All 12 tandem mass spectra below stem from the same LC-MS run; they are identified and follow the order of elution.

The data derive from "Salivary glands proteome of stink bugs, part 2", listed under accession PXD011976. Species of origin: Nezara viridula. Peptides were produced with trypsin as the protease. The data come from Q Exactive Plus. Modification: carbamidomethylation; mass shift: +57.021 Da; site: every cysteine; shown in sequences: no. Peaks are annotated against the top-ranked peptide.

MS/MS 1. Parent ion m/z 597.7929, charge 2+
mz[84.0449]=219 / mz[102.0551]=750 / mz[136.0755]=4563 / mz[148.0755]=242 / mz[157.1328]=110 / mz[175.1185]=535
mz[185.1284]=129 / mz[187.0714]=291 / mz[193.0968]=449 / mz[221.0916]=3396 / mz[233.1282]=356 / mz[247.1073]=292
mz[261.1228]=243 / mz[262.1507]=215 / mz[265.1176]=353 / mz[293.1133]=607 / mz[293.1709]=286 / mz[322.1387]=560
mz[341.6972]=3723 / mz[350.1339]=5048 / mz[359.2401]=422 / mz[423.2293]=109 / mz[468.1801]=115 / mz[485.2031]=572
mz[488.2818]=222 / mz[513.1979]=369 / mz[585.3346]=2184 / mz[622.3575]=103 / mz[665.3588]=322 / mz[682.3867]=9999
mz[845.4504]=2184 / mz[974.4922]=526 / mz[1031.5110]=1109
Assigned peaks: 84.04 immonium E-H2O; 102.06 immonium E; 136.08 immonium Y; 157.13 int(AI-CO); 175.12 y1; 185.13 int(AI); 187.07 int(GE); 193.10 a2; 221.09 b2; 233.13 int(YP-CO); 261.12 int(YP); 265.12 int(EY-CO); 293.11 int(EY); 293.17 y5++; 322.14 a3; 341.70 y6++; 350.13 b3; 359.24 y3; 423.23 y7++; 485.20 a4; 488.28 y4; 513.20 b4; 585.33 y5; 665.36 y6-NH3; 682.39 y6; 845.45 y7; 974.49 y8; 1031.51 y9
Potential peptides:
- YGEYPPEAIR 0.99

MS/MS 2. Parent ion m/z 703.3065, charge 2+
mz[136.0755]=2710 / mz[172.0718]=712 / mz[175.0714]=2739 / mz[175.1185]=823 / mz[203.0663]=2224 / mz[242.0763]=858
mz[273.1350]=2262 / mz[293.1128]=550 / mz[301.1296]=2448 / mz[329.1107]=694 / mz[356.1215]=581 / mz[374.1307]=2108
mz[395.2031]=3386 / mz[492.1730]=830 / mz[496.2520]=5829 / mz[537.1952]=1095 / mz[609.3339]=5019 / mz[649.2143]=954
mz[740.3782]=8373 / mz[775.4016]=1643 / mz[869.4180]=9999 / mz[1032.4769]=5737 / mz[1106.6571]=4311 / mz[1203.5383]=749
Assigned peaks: 136.08 immonium Y; 172.07 int(GN); 175.07 a2; 175.12 y1; 203.07 b2; 242.08 b3-H2O; 293.11 int(YE); 356.12 b4-H2O; 374.13 b4; 395.20 y3; 496.25 y4; 537.20 b5; 609.33 y5; 649.21 b6-NH3; 740.38 y6; 869.42 y7; 1032.48 y8; 1203.54 y10
Potential peptides:
- DSGNYEMITGYR 0.99

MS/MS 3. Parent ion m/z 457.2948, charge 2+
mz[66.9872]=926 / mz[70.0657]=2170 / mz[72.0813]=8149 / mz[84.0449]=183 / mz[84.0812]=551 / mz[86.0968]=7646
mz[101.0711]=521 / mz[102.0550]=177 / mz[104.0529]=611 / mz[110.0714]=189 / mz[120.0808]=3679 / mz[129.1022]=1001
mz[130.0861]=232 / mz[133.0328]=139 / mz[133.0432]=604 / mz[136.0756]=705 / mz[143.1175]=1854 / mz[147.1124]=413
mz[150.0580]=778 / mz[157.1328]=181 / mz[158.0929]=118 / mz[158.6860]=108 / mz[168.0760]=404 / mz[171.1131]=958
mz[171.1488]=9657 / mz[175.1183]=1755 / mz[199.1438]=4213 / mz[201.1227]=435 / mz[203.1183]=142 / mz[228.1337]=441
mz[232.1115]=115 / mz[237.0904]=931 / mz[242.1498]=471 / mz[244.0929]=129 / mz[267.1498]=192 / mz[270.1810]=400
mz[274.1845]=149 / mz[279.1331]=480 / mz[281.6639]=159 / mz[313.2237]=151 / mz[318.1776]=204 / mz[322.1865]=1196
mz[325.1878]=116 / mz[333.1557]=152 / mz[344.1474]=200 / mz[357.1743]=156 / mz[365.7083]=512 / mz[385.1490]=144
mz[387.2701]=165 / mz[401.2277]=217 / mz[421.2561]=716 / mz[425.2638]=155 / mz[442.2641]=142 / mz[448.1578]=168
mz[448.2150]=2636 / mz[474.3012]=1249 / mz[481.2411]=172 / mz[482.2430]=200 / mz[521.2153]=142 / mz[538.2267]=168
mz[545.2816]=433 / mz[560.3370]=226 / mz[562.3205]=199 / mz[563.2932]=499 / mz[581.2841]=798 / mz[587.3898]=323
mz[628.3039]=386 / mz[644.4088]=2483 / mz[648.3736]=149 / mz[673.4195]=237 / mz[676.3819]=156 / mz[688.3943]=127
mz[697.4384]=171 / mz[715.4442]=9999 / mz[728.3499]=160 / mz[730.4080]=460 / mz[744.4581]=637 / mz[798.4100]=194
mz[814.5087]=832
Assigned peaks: 72.08 immonium V; 86.10 immonium L/I; 143.12 int(VA-CO); 158.09 y1-NH3; 171.11 int(VA); 171.15 a2; 175.12 y1; 199.14 b2; 201.12 int(LS); 228.13 int(VAG); 242.15 int(AGL); 270.18 b3; 274.18 y2; 387.27 y3; 474.30 y4; 587.39 y5; 644.41 y6; 697.44 y7-H2O; 715.44 y7; 814.51 y8
Potential peptides:
- VVAGLSLVR 0.99
Looks chimeric with: QGFCVFR, 2+, precursor 457.22. Ions: 322.19 y2; 333.16 b3; 421.26 y3; 581.28 y4; 728.35 y5

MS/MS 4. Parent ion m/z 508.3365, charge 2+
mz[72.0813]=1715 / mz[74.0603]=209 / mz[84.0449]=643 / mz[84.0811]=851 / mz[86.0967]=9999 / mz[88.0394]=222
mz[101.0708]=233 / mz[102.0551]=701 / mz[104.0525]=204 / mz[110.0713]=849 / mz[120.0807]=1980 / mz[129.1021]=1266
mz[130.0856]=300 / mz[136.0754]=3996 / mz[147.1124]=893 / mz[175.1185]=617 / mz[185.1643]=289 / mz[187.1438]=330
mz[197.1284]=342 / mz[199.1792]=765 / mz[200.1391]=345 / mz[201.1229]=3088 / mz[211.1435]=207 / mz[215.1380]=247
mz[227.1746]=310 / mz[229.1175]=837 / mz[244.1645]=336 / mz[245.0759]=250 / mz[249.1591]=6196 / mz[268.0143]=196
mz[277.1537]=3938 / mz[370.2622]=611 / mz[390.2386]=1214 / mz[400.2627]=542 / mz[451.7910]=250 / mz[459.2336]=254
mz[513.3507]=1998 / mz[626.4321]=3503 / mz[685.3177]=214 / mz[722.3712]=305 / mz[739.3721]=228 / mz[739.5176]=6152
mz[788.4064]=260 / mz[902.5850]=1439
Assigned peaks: 84.08 immonium K-NH3; 86.10 immonium L/I; 129.10 y1-H2O; 130.09 y1-NH3; 136.08 immonium Y; 147.11 y1; 199.18 int(LL-CO); 227.17 int(LL); 244.16 y2; 249.16 a2; 277.15 b2; 370.26 y6++; 390.24 b3; 400.26 y3; 451.79 y7++; 513.35 y4; 626.43 y5; 739.52 y6; 902.59 y7
Potential peptides:
- IYLLIRPK 0.90
- IYLIIRPK 0.10
The I/L forms fit the peaks equally well.

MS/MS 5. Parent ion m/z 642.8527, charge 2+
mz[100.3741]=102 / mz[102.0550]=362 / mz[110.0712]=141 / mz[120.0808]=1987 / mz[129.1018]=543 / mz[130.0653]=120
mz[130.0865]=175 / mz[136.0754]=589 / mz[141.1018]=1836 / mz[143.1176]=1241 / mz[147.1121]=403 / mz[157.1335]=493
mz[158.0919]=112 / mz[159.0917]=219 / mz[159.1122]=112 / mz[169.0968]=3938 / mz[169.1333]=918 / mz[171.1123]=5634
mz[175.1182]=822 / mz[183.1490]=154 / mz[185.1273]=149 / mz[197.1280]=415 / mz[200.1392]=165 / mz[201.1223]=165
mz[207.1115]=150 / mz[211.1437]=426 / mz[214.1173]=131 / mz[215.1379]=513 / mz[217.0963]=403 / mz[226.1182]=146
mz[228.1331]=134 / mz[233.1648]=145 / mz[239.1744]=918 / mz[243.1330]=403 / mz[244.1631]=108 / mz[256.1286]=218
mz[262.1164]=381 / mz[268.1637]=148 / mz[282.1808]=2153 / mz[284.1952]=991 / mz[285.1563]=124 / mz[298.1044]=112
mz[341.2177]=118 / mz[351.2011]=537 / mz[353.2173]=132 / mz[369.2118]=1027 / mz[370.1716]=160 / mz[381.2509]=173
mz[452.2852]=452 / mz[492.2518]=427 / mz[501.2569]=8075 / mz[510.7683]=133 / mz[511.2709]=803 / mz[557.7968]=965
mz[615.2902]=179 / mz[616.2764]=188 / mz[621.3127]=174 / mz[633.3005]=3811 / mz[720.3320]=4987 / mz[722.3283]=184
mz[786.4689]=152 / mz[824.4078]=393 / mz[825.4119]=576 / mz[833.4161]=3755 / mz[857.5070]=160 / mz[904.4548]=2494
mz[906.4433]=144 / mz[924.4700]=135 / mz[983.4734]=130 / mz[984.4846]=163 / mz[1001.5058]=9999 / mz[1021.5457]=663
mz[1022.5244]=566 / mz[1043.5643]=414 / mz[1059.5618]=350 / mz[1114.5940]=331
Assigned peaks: 102.06 immonium E; 141.10 int(PA-CO); 143.12 a2; 157.13 int(AL-CO); 158.09 y1-NH3; 169.10 int(PA); 171.11 b2; 175.12 y1; 183.15 int(LP-CO); 185.13 int(AL); 201.12 int(LS); 211.14 int(LP); 282.18 int(ALP); 284.20 b3; 353.22 int(ALPA); 369.21 int(PALS); 381.25 b4; 452.29 b5; 492.25 y9-H2O++; 501.26 y9++; 557.80 y10++; 615.29 y5-H2O; 616.28 y5-NH3; 633.30 y5; 720.33 y6; 833.42 y7; 904.45 y8; 984.48 y9-NH3; 1001.51 y9; 1114.59 y10
Potential peptides:
- VALPALSPTMER 0.99

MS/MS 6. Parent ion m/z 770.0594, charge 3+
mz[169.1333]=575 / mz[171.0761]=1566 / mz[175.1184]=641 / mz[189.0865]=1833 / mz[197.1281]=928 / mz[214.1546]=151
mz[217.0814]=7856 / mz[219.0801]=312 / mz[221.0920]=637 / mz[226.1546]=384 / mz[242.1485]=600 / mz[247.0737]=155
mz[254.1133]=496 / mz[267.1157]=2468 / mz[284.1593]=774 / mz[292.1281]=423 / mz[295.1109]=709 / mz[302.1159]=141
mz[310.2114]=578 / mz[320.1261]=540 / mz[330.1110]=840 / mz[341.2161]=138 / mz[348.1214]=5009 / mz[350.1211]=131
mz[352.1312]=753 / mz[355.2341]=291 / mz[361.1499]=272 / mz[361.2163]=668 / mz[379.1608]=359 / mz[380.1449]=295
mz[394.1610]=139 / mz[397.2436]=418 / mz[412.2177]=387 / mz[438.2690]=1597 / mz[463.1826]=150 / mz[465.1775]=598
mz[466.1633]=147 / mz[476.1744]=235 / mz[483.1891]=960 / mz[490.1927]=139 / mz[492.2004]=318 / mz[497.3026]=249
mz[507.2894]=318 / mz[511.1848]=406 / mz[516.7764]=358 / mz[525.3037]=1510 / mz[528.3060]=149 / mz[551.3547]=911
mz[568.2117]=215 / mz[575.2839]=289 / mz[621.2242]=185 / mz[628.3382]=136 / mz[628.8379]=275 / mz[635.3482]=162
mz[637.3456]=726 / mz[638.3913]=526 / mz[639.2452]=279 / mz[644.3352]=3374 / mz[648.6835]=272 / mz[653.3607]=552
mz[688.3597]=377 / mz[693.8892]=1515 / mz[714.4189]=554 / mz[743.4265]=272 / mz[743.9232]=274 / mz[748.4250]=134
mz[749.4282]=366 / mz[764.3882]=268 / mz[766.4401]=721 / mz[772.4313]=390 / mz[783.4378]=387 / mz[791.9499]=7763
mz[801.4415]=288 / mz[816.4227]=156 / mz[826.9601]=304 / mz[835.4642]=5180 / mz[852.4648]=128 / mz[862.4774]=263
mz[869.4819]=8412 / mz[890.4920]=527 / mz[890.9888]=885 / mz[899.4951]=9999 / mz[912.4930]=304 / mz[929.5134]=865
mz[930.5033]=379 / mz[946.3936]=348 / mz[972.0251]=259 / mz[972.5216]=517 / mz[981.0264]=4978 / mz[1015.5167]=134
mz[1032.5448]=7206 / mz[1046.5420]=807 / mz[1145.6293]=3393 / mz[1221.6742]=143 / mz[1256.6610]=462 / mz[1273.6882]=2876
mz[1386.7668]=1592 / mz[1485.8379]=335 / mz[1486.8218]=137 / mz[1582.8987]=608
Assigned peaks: 169.13 int(PV-CO); 175.12 y1; 189.09 a2; 197.13 int(PV); 214.15 int(LQ-CO); 217.08 b2; 219.08 int(DM-CO); 221.09 int(YG); 226.15 int(PK); 242.15 int(LQ); 247.07 int(DM); 267.12 int(MY-CO); 284.16 int(SPV); 292.13 int(YGA); 295.11 int(MY); 310.21 int(PVL); 320.13 a3; 330.11 b3-H2O; 341.22 int(VLQ); 348.12 b3; 352.13 int(MYG); 355.23 int(LQI); 361.22 y3; 379.16 int(YGAS); 397.24 int(SPVL); 412.22 int(KPGE); 438.27 int(PVLQ); 483.19 a4; 511.18 b4; 516.78 y9++; 551.35 int(PVLQI); 568.21 b5; 628.34 y11-H2O++; 628.84 y11-NH3++; 637.35 y11++; 639.25 b6; 644.34 y6; 693.89 y12++; 714.42 int(PVLQIY); 743.43 y13++; 743.92 y13++ iso1; 764.39 parent-NH3+++; 772.43 y7; 783.44 y14-NH3++; 791.95 y14++; 826.96 y15-NH3++; 835.46 y15++; 862.48 y16-NH3++; 869.48 y8; 890.49 y17-H2O++; 890.99 y17-NH3++; 899.50 y17++; 972.03 y18-H2O++; 972.52 y18-NH3++; 981.03 y18++; 1015.52 y9-NH3; 1032.54 y9; 1046.54 y19++; 1145.63 y10; 1256.66 y11-NH3; 1273.69 y11; 1386.77 y12; 1485.84 y13; 1582.90 y14
Potential peptides:
- TDMYGASPVLQIYPKPGESVR 0.99

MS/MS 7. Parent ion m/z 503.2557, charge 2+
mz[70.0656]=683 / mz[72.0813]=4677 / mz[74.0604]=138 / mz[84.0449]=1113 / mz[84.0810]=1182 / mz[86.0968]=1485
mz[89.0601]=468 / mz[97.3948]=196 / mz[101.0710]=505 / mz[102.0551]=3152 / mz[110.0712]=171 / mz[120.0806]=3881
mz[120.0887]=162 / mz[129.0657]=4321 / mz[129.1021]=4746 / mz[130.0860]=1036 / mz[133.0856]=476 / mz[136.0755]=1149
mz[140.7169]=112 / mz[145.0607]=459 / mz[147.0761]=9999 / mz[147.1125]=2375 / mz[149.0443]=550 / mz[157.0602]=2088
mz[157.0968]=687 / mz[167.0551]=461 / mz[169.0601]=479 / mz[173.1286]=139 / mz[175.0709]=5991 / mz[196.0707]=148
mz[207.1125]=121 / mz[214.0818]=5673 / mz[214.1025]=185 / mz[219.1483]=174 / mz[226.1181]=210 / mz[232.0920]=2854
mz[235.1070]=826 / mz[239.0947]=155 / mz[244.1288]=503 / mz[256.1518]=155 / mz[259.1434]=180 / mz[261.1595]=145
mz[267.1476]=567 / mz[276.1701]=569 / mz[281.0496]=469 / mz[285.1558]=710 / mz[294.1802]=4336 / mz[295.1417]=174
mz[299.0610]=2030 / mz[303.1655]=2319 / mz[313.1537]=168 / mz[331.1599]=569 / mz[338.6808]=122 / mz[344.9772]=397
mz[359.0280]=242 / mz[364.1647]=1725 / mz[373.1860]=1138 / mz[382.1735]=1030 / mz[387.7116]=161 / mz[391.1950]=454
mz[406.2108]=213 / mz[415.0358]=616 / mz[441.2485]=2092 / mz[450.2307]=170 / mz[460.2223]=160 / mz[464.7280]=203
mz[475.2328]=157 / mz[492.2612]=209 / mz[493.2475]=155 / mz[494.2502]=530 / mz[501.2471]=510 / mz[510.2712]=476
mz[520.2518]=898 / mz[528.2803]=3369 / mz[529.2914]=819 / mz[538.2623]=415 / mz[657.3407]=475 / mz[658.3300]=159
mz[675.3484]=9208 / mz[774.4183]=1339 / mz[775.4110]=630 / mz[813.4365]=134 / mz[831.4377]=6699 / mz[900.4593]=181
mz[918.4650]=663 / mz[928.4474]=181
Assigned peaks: 72.08 immonium V; 84.08 immonium K-NH3; 120.08 immonium F; 129.10 y1-H2O; 130.09 y1-NH3; 145.06 int(SG); 147.08 a2; 147.11 y1; 157.06 b2-H2O; 157.10 int(GV); 175.07 b2; 207.11 int(FS-CO); 214.08 b3-H2O; 226.12 int(SGV-H2O); 232.09 b3; 235.11 int(FS); 244.13 int(SGV); 267.15 int(FF-CO); 276.17 y2-H2O; 294.18 y2; 295.14 int(FF); 303.17 a4; 313.15 b4-H2O; 331.16 b4; 364.16 int(FSF-H2O); 382.17 int(FSF); 387.71 y6++; 391.20 int(SGVF); 441.25 y3; 460.22 b5-H2O; 494.25 parent-H2O++; 510.27 y4-H2O; 528.28 y4; 657.34 y5-H2O; 675.35 y5; 774.42 y6; 831.44 y7; 900.46 y8-H2O; 918.47 y8
Potential peptides:
- SSGVFSFFK 0.99

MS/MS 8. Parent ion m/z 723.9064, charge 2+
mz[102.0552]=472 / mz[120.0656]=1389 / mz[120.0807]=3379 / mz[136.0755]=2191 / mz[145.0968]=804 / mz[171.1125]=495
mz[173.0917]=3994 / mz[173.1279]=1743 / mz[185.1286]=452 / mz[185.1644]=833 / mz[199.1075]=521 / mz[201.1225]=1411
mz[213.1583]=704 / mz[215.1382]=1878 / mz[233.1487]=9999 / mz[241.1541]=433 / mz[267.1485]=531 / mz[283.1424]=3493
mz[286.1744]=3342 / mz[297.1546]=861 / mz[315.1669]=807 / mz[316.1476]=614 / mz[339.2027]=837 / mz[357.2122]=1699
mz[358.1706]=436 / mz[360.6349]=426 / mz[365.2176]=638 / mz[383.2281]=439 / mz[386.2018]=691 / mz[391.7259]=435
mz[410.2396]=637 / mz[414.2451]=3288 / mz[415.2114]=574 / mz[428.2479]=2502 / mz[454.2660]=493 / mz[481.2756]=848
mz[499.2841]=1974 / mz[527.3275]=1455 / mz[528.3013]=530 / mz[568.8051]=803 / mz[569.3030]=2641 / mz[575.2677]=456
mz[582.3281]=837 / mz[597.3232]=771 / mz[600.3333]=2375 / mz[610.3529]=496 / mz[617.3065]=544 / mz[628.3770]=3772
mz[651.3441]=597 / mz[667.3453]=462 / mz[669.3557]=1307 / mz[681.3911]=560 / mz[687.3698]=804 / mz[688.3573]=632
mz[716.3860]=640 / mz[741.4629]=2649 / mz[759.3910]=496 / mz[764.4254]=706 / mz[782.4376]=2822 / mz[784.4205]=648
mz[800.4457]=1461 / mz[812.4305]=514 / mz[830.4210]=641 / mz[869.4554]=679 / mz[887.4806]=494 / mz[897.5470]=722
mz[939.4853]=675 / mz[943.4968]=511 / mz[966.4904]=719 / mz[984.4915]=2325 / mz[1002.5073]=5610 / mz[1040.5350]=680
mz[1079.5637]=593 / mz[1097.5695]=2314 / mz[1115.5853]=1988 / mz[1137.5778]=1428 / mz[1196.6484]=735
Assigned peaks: 102.06 y1-H2O; 120.07 y1; 145.10 a2; 173.09 b2; 185.13 int(AL); 185.16 int(LV-CO); 213.16 int(LV); 215.14 y2-H2O; 233.15 y2; 286.17 b3; 315.17 int(AAAT); 316.15 int(LSD); 339.20 b4-H2O; 357.21 b4; 410.24 b5-H2O; 428.25 b5; 481.28 b6-H2O; 499.28 b6; 582.33 b7-H2O; 600.33 b7; 669.36 b8-H2O; 687.37 b8; 782.44 b9-H2O; 800.45 b9; 869.46 b10-H2O; 887.48 b10; 984.49 b11-H2O; 1002.51 b11; 1097.57 b12-H2O; 1115.59 b12; 1196.65 b13-H2O
Potential peptides:
- TALAAATSLSDLVIT 0.99
Looks chimeric with: SLGADLQVVTGTEGVLTLPAAR, 3+, precursor 723.40. Ions: 201.12 b2; 414.25 y4; 527.33 y5; 628.38 y6; 741.46 y7; 784.42 b8; 897.55 y9

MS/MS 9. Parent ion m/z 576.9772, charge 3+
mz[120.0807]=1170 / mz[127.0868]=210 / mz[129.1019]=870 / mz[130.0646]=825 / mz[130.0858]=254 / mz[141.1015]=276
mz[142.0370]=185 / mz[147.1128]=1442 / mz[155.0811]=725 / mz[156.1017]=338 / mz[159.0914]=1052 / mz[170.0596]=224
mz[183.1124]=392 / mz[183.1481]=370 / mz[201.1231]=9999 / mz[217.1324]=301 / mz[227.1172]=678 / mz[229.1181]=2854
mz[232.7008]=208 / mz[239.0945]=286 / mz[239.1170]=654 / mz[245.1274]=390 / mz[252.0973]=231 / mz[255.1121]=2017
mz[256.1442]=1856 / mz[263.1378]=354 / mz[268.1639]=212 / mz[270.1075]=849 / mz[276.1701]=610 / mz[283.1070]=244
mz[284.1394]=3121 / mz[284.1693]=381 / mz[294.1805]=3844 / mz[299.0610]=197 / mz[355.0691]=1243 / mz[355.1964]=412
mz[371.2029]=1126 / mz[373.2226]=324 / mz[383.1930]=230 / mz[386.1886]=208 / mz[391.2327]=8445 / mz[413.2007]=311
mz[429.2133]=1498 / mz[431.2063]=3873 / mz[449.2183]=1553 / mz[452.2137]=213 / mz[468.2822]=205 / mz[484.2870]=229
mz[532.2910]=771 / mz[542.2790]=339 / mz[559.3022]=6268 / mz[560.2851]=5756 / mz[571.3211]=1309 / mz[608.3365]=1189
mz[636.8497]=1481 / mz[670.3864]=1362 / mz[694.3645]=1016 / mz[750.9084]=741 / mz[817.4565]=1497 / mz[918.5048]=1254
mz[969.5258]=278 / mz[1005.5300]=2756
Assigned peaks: 120.08 immonium F; 129.10 y1-H2O; 130.09 y1-NH3; 147.11 y1; 201.12 a2; 229.12 b2; 268.16 int(GPL); 270.11 int(DGP); 284.17 y2; 355.20 int(GPLS); 371.20 y3; 383.19 int(IDGP); 484.29 y4; 571.32 y5; 608.34 y11++; 636.85 y12++; 670.39 y6; 694.36 y13++; 750.91 y14++; 817.46 y7; 918.50 y8; 1005.53 y9
Potential peptides:
- DIIDGPLSTFVSLSHK 0.99

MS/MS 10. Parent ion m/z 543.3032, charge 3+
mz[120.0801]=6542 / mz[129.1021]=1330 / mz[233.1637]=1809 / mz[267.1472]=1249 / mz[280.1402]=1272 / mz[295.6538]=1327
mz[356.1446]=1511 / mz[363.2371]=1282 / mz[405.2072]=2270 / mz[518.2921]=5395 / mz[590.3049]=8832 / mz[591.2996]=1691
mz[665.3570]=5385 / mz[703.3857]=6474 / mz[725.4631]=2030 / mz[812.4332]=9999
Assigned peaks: 120.08 immonium F; 129.10 y1-H2O; 280.14 b3; 295.65 b6++; 405.21 y5; 518.29 y6; 590.30 b6; 665.36 y7; 703.39 b7; 812.43 y8
Potential peptides:
- AHAPVNILFFLSGGGK 0.90

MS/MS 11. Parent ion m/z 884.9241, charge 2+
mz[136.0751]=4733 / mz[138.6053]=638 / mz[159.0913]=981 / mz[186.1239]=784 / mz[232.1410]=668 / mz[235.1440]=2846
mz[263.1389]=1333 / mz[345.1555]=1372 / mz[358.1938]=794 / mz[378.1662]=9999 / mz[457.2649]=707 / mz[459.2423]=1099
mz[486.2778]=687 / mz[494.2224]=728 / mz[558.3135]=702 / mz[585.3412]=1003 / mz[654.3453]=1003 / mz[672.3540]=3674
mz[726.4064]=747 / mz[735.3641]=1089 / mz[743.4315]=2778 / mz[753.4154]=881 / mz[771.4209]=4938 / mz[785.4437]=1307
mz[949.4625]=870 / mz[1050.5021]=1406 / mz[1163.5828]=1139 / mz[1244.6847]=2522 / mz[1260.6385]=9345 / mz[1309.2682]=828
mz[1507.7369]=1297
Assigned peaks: 136.08 immonium Y; 232.14 y2; 235.14 a2; 263.14 b2; 378.17 b3; 494.22 y4; 735.36 y6; 949.46 y8; 1050.50 y9; 1163.58 y10; 1260.64 y11
Potential peptides:
- YVDMPITDVLQMMGR 0.99

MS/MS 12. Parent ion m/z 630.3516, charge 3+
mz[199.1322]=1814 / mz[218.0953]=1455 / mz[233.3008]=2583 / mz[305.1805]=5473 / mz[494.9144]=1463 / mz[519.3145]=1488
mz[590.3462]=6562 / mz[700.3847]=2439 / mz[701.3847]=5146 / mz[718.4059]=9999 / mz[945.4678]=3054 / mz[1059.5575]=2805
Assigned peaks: 218.10 a2; 305.18 y3; 519.31 y5; 590.35 y6; 701.38 y7-NH3; 718.41 y7; 945.47 b8
Potential peptides:
- NMIKETLDLIQATIGTK 0.90